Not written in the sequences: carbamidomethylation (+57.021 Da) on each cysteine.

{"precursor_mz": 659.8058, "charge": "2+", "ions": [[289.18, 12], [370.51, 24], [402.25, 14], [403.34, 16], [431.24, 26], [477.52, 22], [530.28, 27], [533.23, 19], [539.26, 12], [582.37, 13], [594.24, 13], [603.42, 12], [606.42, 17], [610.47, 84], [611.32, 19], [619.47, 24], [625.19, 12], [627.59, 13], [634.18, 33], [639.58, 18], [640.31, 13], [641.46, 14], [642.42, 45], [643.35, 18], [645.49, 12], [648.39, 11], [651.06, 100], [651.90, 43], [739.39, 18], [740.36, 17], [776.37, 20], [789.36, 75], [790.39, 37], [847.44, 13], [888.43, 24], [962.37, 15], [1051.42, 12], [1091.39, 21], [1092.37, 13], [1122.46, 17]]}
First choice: INEDANEMLNR
Confidence in the match: 99%
PTMs: none | Molecular formula: C52H87N17O21S | Monoisotopic mass: 1317.5983 Da | Error: -1.0 ppm | Intensity explained: 26% | Backbone bonds with an ion: 8 of 10 | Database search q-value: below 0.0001 | Measured neutral mass: 1317.597 Da
Fragment annotation:
m/z 651.06: p-H2O++
m/z 1091.39: y9+
m/z 776.37: y6+
m/z 533.23: y4+
m/z 962.37: y8+
m/z 402.25: y3+
m/z 640.31: b6-NH3+
m/z 1092.37: y9+ isotope
m/z 847.44: y7+
m/z 289.18: y2+
m/z 603.42: y10++

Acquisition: The sample is from Magallana gigas. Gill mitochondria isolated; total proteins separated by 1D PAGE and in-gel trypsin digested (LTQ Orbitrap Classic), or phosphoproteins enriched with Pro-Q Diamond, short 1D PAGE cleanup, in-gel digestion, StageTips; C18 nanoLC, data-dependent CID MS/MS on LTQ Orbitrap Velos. Sample details: material: gill mitochondria; extract: phosphoprotein-enriched mitochondrial proteins. Proteins were cut into peptides with trypsin. The fragment scans are low resolution (about ±0.5 m/z).